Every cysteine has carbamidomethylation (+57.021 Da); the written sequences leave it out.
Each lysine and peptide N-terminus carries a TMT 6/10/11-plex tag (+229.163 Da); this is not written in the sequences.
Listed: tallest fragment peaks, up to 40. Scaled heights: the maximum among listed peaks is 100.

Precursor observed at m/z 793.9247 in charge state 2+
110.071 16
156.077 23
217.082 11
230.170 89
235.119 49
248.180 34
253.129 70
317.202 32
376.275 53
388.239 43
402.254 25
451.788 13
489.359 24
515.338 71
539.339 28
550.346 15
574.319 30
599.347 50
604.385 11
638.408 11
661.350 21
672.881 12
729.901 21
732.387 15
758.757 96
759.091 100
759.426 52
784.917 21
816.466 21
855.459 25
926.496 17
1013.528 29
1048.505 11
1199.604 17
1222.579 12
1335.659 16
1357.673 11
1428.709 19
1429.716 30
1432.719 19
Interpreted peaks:
230.17 → tag ion
317.20 → b1
376.28 → y1
388.24 → b2
539.34 → y2
574.32 → b3
638.41 → y3
661.35 → b4
732.39 → b5
784.92 → prec-H2O++
855.46 → y5
926.50 → y6
1013.53 → y7
1048.51 → b8
1199.60 → y8
Best hit: SAWSAGCVYK
ID confidence: 99%
PTMs: only the fixed ones | Precursor error: +1.3 ppm | Share of listed intensity explained: 35% | Bonds covered: 8 of 9 | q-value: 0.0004 | Source protein: UDP-N-acetylenolpyruvoylglucosamine reductase (murB, A0ABX6NE71) | Residues: 214-223 | Protein's organism: Oceanidesulfovibrio marinus | Cleavage: one end was not made by the enzyme | Order taken from the database: G6-C7

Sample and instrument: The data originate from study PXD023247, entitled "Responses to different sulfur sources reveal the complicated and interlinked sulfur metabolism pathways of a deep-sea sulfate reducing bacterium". Sample origin: Oceanidesulfovibrio marinus. Recorded for this sample: run type: fraction series; strain: CS1; material: cells. Cleavage enzyme: trypsin. Spectra from Q Exactive Plus, fragmentation method HCD.